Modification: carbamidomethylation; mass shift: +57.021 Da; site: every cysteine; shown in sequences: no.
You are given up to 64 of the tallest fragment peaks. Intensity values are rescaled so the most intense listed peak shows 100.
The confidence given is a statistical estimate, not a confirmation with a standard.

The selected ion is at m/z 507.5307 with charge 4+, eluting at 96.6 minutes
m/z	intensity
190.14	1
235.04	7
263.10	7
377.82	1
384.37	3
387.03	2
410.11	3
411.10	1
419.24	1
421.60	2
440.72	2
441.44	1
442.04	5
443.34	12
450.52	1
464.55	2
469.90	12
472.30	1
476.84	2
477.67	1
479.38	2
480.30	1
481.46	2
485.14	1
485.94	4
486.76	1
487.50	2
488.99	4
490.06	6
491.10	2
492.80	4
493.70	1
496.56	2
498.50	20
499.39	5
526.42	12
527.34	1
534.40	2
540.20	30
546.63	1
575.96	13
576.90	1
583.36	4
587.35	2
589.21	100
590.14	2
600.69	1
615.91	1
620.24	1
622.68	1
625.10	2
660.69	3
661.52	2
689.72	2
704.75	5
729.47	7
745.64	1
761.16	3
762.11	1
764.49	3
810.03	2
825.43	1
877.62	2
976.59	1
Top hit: YVFPLSGLVIGHPADRSAK (99%)
Modifications: none
Calculated mass: 2026.1000 Da
Share of listed intensity explained: 63%
Bond coverage: 8 of 18
Neutral mass: 2026.094 Da
Order not fixed by the main ion series: Y1-V2, L5-S6, G11-K19
Ion assignments:
* 469.90 = y9++
* 526.42 = y10++ +I
* 575.96 = y11++ +V
* 384.37 = y11+++
* 660.69 = y13++ +GL
* 761.16 = y15++ +LS
* 540.20 = y16+++ +P
* 589.21 = y17+++ +F
* 263.10 = b2 +YV
* 410.11 = b3 +F
* 764.49 = b7
* 877.62 = b8 +L
* 443.34 = y4-H2O
* 235.04 = a2

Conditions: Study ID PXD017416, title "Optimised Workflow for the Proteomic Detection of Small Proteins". The sample originates from Bacillus subtilis subsp. subtilis str. 168. Sample conditions: strain: 168 trp+; material: cells; extract: Lys-C digest; method: LTQ Orbitrap Elite, CID. The technique used to fragment the peptides was CID. The fragment scans are low resolution (about ±0.5 m/z).